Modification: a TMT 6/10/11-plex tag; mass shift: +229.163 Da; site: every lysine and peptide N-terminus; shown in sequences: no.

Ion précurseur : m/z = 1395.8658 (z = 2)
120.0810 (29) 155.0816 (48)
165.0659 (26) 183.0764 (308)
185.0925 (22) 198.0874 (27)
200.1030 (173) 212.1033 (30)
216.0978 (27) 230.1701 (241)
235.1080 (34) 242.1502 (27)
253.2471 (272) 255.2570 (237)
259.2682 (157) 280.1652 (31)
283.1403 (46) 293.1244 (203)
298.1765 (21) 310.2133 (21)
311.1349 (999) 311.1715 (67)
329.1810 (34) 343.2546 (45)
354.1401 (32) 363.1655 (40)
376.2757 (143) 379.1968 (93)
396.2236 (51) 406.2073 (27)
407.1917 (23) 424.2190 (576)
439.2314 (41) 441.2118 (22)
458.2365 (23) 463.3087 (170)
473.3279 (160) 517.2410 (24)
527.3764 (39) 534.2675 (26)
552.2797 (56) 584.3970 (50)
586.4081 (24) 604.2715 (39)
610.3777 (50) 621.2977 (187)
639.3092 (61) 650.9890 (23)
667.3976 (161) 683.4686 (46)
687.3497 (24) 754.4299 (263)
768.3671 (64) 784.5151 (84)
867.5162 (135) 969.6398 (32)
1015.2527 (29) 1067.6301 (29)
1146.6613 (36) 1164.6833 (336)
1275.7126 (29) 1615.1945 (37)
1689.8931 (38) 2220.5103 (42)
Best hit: LLAGVTIAYGGVLPNINPVLLPK
Reliability: highly likely
Theoretical neutral mass: 2789.7189 Da; Precursor mass error: -0.6 ppm; Precursor neutral mass: 2789.717 Da
Marked peaks:
- 376.28: y1+
- 473.33: y2+
- 586.41: y3+
- 343.25: b1+
- 527.38: b3+
- 584.40: b4+
- 683.47: b5+
- 784.52: b6+
- 230.17: tag ion

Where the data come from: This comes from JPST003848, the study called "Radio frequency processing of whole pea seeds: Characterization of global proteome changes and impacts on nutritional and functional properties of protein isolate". Derived from Lathyrus oleraceus subsp. oleraceus. Conditions of this sample: material: seed protein isolate. Proteolytic enzyme: trypsin. The experiment used Q Exactive as its mass spectrometer.